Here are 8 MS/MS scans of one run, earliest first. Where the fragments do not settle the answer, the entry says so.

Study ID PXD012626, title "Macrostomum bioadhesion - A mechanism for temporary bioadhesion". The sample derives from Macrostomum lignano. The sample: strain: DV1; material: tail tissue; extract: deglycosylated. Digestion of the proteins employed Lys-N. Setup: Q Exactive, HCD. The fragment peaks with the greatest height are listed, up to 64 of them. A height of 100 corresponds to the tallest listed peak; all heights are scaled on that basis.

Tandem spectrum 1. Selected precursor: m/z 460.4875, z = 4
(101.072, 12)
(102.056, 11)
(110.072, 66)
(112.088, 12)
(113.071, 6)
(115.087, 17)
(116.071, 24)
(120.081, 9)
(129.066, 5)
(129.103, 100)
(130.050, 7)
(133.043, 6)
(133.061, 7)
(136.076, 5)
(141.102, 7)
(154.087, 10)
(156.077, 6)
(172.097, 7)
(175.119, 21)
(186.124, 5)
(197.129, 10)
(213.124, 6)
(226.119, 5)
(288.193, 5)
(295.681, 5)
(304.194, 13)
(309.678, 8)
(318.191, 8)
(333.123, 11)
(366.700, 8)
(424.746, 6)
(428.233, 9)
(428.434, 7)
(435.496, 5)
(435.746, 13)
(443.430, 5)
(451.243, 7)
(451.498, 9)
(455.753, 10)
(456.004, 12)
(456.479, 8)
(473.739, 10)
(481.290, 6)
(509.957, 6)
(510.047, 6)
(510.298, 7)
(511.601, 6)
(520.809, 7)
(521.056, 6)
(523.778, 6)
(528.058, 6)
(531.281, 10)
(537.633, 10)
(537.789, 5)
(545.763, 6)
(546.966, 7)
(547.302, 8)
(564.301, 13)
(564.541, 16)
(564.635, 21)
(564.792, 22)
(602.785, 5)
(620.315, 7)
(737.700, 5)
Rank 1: KRVNHNVVDRC(cam)KPC(cam)G
Assignment confidence: 0.90
Calculated mass: 1837.9152 Da
Interpreted peaks: 110.07 (Imm-H), 112.09 (Imm-R-NH3), 133.04 (Imm-C(cam)), 309.68 (b5-NH3++), 318.19 (b5++), 333.12 (y3+), 366.70 (b6-NH3++), 424.75 (b7++), 481.29 (b4-NH3+), 545.76 (y9++), 602.79 (y10++)

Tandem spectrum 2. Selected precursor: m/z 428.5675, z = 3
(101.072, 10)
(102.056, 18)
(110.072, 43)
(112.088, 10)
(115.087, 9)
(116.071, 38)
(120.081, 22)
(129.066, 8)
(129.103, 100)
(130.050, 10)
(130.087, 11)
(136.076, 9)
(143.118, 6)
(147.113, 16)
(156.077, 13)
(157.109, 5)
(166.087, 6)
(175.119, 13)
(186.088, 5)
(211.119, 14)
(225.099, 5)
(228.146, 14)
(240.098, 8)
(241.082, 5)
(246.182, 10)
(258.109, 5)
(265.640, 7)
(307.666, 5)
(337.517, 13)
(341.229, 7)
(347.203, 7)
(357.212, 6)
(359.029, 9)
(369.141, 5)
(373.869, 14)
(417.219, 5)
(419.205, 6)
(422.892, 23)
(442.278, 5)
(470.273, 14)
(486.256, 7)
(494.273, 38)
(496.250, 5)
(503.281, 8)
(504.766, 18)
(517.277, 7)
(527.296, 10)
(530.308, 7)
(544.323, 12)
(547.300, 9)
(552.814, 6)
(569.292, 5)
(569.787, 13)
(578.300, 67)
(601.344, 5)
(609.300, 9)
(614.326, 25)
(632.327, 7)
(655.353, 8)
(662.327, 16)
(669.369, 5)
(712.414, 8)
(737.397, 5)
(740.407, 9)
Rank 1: KFRDKDTRAF
Assignment confidence: 0.99
Calculated mass: 1282.6782 Da
Interpreted peaks: 112.09 (Imm-R-NH3), 120.08 (Imm-F), 166.09 (y1+), 265.64 (b4-NH3++), 419.21 (internal-FRD), 422.89 (prec-NH3+++), 494.27 (y4+), 496.25 (y8-NH3++), 504.77 (y8++), 547.30 (b4+), 569.29 (y9-H2O++), 569.79 (y9-NH3++), 578.30 (y9++), 609.30 (y5+), 737.40 (y6+)

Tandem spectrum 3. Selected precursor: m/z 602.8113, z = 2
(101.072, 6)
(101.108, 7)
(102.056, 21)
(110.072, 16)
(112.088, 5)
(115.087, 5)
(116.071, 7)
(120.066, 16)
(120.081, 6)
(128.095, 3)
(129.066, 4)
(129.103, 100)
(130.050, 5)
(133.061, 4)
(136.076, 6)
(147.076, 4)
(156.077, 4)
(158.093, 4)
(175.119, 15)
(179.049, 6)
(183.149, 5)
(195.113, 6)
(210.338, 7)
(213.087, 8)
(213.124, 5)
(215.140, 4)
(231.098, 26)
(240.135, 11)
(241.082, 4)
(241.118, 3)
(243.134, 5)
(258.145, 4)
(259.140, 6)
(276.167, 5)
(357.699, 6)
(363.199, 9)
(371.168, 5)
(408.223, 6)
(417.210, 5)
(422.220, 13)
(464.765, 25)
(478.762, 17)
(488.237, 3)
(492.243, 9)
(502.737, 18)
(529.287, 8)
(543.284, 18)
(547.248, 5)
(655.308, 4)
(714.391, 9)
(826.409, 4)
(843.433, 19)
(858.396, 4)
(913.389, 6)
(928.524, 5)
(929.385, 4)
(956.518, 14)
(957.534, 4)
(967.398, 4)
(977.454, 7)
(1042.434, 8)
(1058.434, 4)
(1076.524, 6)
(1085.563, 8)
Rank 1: KVQRSDELET
Assignment confidence: 0.95
Calculated mass: 1203.6095 Da
Interpreted peaks: 101.07 (Imm-Q), 101.11 (a1+), 102.06 (y1-H2O+), 112.09 (Imm-R-NH3), 120.07 (y1+), 231.10 (y2-H2O+), 357.70 (b6++), 422.22 (b7++), 478.76 (b8++), 543.28 (b9++), 714.39 (b6+), 826.41 (b7-NH3+), 843.43 (b7+), 928.52 (a8+), 956.52 (b8+), 977.45 (y8+), 1076.52 (y9+), 1085.56 (b9+)

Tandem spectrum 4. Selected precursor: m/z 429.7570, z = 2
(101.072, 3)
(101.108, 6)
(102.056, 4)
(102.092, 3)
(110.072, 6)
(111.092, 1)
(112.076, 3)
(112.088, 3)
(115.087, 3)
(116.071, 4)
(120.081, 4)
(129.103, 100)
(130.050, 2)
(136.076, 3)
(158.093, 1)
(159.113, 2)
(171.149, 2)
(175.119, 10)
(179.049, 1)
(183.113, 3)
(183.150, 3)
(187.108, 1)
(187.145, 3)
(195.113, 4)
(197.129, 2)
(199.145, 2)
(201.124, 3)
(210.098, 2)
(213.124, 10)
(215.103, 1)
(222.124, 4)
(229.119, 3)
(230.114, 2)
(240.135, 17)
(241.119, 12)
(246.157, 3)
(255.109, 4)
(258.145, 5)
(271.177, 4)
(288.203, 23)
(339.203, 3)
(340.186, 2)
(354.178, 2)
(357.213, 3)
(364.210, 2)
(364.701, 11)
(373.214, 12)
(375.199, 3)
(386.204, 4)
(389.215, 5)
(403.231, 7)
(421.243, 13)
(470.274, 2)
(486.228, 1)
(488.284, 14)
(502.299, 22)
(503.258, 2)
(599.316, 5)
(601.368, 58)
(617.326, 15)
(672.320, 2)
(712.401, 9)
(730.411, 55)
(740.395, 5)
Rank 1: KEVVDRL
Assignment confidence: 0.98
Calculated mass: 857.4971 Da
Interpreted peaks: 101.11 (a1+), 102.06 (Imm-E), 112.09 (Imm-R-NH3), 171.15 (internal-VV-CO), 187.11 (internal-VD-CO), 199.15 (internal-VV), 201.12 (internal-EV-CO), 215.10 (internal-VD), 229.12 (internal-EV), 240.14 (b2-H2O+), 241.12 (b2-NH3+), 258.15 (b2+), 271.18 (y2-NH3+), 288.20 (y2+), 339.20 (b3-H2O+), 340.19 (b3-NH3+), 357.21 (b3+), 364.21 (b6++), 386.20 (y3-NH3+), 403.23 (y3+), 421.24 (prec-NH3++), 470.27 (internal-VVDR), 502.30 (y4+), 601.37 (y5+), 712.40 (y6-H2O+), 730.41 (y6+)

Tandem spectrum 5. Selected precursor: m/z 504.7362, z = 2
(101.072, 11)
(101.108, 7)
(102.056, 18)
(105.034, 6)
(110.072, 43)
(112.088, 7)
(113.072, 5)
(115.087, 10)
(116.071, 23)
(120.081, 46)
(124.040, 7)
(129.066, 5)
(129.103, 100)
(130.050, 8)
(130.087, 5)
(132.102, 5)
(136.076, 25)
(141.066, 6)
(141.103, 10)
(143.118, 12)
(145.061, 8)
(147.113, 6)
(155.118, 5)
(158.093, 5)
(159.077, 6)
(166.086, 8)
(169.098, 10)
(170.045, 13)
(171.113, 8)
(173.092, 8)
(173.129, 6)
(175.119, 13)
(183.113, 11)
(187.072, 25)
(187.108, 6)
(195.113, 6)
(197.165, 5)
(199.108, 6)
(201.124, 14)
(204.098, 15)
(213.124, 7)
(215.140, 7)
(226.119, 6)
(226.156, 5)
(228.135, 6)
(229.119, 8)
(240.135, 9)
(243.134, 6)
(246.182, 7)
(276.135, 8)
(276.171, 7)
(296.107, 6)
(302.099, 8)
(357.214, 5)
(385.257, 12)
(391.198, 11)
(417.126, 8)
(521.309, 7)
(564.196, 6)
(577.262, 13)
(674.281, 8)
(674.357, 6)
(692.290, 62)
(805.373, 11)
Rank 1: KFDGEDLNA
Assignment confidence: 0.90
Calculated mass: 1007.4560 Da
Interpreted peaks: 101.11 (a1+), 102.06 (Imm-E), 120.08 (Imm-F), 187.07 (y2-NH3+), 204.10 (y2+), 276.17 (b2+), 302.10 (internal-DGE), 391.20 (b3+), 417.13 (internal-DGED), 577.26 (b5+), 674.28 (b6-H2O+), 692.29 (b6+), 805.37 (b7+)

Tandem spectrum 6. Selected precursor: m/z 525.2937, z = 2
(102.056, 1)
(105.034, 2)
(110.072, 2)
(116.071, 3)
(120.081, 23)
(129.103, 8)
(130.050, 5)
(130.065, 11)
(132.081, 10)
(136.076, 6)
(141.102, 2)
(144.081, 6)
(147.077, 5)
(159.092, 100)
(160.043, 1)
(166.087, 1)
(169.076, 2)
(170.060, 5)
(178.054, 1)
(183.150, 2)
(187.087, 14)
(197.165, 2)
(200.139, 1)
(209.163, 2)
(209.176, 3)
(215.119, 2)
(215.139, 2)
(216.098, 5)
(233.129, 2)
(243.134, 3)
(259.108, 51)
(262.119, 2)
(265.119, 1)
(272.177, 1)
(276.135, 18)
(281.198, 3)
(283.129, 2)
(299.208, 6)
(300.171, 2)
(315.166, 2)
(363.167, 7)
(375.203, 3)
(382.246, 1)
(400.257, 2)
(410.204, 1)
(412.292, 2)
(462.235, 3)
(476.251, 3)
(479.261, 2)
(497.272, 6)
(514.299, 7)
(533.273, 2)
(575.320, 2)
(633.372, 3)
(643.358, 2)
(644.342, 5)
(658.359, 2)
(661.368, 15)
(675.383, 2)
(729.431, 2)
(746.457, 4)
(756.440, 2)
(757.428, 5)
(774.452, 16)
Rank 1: KM(ox)SIAKERA
Assignment confidence: 0.30
Interpreted peaks: 102.06 (Imm-E), 259.11 (b2-NH3+), 276.14 (b2+), 363.17 (b3+), 375.20 (y3+), 400.26 (internal-SIAK), 476.25 (b4+), 658.36 (b6-NH3+), 675.38 (b6+), 756.44 (y7-H2O+), 757.43 (y7-NH3+), 774.45 (y7+)

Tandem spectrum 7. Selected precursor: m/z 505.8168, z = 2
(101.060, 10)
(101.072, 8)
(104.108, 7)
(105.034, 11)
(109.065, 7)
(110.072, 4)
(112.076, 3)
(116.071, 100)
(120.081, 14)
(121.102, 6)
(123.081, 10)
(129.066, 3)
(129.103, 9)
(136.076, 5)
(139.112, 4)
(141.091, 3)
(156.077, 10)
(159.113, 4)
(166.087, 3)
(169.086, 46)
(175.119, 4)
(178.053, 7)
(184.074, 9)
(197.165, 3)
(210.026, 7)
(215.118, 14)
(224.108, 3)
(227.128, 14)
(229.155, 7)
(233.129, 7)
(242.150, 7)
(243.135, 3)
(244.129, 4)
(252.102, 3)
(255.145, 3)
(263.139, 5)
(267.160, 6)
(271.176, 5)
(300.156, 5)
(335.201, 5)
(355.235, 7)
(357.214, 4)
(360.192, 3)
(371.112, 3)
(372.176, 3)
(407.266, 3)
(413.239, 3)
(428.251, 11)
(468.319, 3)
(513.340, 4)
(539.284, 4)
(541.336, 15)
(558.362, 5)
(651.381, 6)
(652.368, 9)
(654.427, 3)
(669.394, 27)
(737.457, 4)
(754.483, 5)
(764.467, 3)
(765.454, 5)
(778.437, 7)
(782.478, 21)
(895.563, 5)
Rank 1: KDALLQLLP
Assignment confidence: 0.95
Calculated mass: 1009.6172 Da
Interpreted peaks: 101.07 (Imm-Q), 116.07 (y1+), 229.16 (y2+), 242.15 (internal-LQ), 244.13 (b2+), 300.16 (internal-DAL), 335.20 (b6++), 355.24 (internal-LLQ), 413.24 (internal-DALL), 428.25 (b4+), 468.32 (internal-LLQL), 513.34 (a5+), 541.34 (b5+), 651.38 (b6-H2O+), 652.37 (b6-NH3+), 669.39 (b6+), 754.48 (a7+), 764.47 (b7-H2O+), 765.45 (b7-NH3+), 782.48 (b7+), 895.56 (b8+)

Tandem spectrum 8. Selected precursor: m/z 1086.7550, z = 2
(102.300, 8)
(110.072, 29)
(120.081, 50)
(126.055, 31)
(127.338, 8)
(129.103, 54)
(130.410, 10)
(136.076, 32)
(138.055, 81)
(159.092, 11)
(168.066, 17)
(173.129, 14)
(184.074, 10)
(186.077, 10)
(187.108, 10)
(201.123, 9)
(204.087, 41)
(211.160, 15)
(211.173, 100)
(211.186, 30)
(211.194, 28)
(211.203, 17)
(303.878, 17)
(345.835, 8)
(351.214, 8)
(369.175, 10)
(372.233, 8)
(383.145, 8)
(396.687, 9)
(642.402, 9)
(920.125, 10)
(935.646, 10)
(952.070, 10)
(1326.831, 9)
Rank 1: none found